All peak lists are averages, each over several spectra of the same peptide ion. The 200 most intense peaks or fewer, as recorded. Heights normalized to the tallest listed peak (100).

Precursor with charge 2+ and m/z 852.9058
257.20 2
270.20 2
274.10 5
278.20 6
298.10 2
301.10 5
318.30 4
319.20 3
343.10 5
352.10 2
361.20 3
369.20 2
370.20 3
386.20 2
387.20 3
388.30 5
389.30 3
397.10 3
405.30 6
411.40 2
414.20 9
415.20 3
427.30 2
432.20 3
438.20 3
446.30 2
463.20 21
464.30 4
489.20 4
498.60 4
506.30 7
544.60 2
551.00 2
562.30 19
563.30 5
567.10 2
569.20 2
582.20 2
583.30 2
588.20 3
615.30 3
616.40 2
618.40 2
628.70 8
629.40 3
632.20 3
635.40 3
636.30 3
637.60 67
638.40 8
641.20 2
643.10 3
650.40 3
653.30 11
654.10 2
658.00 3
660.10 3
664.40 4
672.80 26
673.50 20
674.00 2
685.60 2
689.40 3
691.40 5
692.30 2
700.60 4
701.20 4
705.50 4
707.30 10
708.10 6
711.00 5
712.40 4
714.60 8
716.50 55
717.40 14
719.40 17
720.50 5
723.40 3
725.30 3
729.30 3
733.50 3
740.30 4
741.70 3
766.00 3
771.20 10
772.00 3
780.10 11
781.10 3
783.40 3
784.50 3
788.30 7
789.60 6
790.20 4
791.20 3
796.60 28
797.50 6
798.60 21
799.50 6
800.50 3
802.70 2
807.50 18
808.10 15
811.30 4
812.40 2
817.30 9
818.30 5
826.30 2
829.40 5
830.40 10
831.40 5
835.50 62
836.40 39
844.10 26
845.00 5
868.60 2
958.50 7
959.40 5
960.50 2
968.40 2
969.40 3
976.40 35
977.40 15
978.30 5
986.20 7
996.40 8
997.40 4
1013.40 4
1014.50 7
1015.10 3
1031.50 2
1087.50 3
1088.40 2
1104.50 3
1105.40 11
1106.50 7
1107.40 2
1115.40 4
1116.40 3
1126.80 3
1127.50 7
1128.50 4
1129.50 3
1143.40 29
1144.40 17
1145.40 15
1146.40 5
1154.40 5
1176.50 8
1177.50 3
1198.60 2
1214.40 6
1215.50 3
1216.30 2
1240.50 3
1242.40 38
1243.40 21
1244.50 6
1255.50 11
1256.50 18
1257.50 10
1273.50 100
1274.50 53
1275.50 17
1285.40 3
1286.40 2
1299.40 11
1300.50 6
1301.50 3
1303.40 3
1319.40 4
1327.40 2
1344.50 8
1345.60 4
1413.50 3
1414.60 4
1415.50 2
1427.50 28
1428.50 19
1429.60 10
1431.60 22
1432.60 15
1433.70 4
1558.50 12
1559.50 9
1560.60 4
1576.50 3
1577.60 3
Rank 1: LC[+57.0215]SAPAEEREVGQMK
ID confidence: very high, 99%
Modified residues: carbamidomethylation on C2
Elemental formula: C69H117N21O25S2
Calculated monoisotopic mass: 1703.7971 Da
Cleavages seen: 12 of 14
Order not fixed by the main ion series: E8-E10
Peak annotations:
y4 463.20
y5 562.30
y8 976.40
y9 1105.40
y10 1176.50
y11 1273.50
y11++ 637.60
y12 1344.50
y12++ 672.80
y13 1431.60
y13++ 716.50
y14++ 796.60
b2 274.10
b4 432.20
b7 729.30
b10 1143.40
b11 1242.40
b12 1299.40
b13 1427.50
b14 1558.50
y11-H2O 1255.50
y11-NH3 1256.50
y13-NH3 1414.60
y13-H2O++ 707.30
b3-H2O 343.10
b4-H2O 414.20
b6-H2O 582.20
b9-H2O 996.40
precursor-H2O++ 844.10
b4-H2O iso1 415.20
y4 iso1 464.30
y5 iso1 563.30
y8 iso1 977.40
y9 iso1 1106.50
b10 iso1 1144.40
y10 iso1 1177.50
b11 iso1 1243.40
y11-NH3 iso1 1257.50
y11 iso1 1274.50
b12 iso1 1300.50
y12 iso1 1345.60
y13-NH3 iso1 1415.50
b13 iso1 1428.50
y13 iso1 1432.60
b14 iso1 1559.50

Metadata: The sample derives from Gallus gallus. Dissociation method: CID. Low-resolution MS/MS; allow 0.5 m/z on fragment masses.